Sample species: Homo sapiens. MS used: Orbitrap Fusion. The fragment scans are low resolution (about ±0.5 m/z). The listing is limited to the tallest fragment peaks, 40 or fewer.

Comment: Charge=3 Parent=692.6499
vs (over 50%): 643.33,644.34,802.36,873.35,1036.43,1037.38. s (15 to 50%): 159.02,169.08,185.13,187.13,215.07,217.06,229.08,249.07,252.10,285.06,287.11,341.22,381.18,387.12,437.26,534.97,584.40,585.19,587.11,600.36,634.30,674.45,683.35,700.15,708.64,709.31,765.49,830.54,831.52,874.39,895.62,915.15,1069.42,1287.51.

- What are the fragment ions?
  185.13 y1, 387.12 y3, 600.36 y5, 802.36 y7, 873.35 y8, 437.26 y8^2+, 1036.43 y9, 587.11 y10^2+, 1287.51 y12, 644.34 y12^2+, 708.64 y13^2+, 765.49 y14^2+, 895.62 y16^2+, 159.02 b2, 287.11 b3, 874.39 y8 M+1, 1037.38 y9 M+1

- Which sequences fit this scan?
  TGQEMIEGGHYASDNVTTR(+10.01)
Confidence: high

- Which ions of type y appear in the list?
  y1, y3, y5, y7, y8, y9, y10, y12, y13, y14 and y16.

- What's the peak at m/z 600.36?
  m/z 600.36 corresponds to y5, i.e. the last 5 residues (NVTTR), charge 1+.

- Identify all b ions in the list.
  b2 and b3.

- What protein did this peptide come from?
  Spectrin alpha chain, erythrocytic 1 (SPTA1, P02549), residues 643 to 661.